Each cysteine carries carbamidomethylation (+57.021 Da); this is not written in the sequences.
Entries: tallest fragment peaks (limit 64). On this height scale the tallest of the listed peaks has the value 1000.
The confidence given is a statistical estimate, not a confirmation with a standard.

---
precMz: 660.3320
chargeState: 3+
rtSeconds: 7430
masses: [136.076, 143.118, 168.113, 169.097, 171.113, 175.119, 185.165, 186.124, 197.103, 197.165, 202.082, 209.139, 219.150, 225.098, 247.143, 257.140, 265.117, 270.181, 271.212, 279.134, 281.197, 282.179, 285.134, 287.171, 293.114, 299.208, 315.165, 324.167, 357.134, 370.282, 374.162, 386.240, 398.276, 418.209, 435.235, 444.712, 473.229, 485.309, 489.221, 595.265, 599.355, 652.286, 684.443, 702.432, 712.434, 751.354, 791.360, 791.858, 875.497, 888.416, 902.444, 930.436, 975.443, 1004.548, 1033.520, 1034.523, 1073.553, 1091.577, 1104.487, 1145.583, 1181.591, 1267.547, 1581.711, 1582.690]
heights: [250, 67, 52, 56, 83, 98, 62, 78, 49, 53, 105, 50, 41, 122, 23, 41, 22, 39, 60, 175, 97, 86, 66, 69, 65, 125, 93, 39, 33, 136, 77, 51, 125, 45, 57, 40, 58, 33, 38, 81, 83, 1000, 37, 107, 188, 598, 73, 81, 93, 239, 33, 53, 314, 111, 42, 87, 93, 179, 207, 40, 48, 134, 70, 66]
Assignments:
- 279.134: y2+
- 435.235: y3+
- 595.265: y4+
- 652.286: y5+
- 751.354: y6+
- 888.416: y7+
- 444.712: y7++
- 975.443: y8+
- 1104.487: y9+
- 1267.547: y10+
- 1581.711: y14+
- 791.360: y14++
- 186.124: b2+
- 299.208: b3+
- 398.276: b4+
- 485.309: b5+
- 599.355: b7+
- 712.434: b8+
- 875.497: b9+
- 1004.548: b10+
- 1091.577: b11+
- 418.209: y3-NH3+
- 168.113: b2-H2O+
- 169.097: b2-NH3+
- 281.197: b3-H2O+
- 282.179: b3-NH3+
- 1073.553: b11-H2O+
- 271.212: a3+
- 370.282: a4+
- 684.443: a8+
- 143.118: internal GL-CO
- 171.113: internal GL
- 197.103: internal SH-CO
- 202.082: internal SGG
- 225.098: internal SH
- 265.117: internal YE-CO
- 270.181: internal GLV
- 293.114: internal YE
- 315.165: internal SGGL
- 324.167: internal SHV
- 374.162: internal GCR
- 473.229: internal VGCR
- 136.076: imm. Y
- 791.858: y14++ M+1
Ranking: {"KGLVSGGLYESHVGCRPY": "99%"}
PTMs: only the fixed ones | Chemical formula: C87H135N25O26S | Share of listed intensity explained: 84% | Bond coverage: 14 of 17

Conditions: The biological material was derived from Homo sapiens. Sample details: material: eutopic endometrial stromal cells; method: SILAC spike-in standard, Q Exactive LC-MS/MS. For these spectra the fragmentation method was HCD.